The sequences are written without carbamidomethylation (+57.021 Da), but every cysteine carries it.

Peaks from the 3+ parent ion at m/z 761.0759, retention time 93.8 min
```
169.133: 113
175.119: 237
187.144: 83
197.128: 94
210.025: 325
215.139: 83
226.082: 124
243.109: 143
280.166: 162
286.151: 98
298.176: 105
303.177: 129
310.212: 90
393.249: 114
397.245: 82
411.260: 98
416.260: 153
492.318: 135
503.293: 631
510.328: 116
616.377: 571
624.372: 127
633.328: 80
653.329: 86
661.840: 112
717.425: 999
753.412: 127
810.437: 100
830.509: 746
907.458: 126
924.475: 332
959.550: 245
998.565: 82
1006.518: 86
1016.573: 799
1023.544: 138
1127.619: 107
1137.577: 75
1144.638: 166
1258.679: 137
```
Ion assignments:
175.119  y1 +R
303.177  y2 +Q
416.260  y3 +L
503.293  y4 +S
616.377  y5 +L
717.425  y6 +T
830.509  y7 +L
959.550  y8 +E
1016.573  y9 +G
1144.638  y10 +Q
1258.679  y11 +N
310.212  b3 +LPV
411.260  b4 +T
510.328  b5 +V
624.372  b6 +N
753.412  b7 +E
810.437  b8 +G
924.475  b9 +N
1023.544  b10 +V
286.151  y2-17
998.565  y9-18
393.249  b4-18
492.318  b5-18
907.458  b9-17
1006.518  b10-17
169.133  int(PV-28)
187.144  int(LT-28)
197.128  int(PV)
215.139  int(LT)
243.109  int(NQ)
280.166  int(PVT-18)
298.176  int(PVT)
397.245  int(PVTV)
Peptide candidates:
* LPVTVNEGNVNQGELTLSLQR (prob. 0.99)
Modifications: none
Molecular formula: C97H165N29O34
Calculated monoisotopic mass: 2280.2074 Da
Backbone bonds with an ion: 18 of 20
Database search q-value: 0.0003
Neutral mass: 2280.206 Da
Residues the ladder does not order: L1-V3

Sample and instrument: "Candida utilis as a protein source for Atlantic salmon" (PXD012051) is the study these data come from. The sample was taken from Salmo salar. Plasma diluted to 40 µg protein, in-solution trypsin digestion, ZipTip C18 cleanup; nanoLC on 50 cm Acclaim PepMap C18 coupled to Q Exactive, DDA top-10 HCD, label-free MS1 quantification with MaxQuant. Conditions of this sample: material: blood plasma. Peptides were generated by digestion with trypsin. The peptides were measured on Q Exactive.